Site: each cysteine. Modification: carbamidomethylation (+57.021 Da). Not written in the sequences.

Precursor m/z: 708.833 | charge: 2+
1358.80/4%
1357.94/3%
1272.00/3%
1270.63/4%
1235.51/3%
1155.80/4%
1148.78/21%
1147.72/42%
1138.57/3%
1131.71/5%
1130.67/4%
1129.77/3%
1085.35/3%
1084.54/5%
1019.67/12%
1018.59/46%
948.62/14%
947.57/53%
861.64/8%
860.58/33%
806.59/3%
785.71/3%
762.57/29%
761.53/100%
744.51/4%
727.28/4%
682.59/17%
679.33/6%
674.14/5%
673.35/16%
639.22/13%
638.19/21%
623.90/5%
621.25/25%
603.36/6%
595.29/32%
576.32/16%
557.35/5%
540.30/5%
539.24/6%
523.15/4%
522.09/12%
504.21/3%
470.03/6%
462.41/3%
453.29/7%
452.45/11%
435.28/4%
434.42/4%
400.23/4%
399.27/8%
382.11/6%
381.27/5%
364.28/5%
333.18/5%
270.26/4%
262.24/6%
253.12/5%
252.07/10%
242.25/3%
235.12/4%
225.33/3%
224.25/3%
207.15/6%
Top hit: unidentified
Measured neutral mass: 1415.651 Da

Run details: Source species: Bacillus subtilis subsp. subtilis str. 168. The enzyme used for digestion was trypsin. Acquired on Q Exactive Plus. Expect fragment mass errors of up to 0.5 m/z.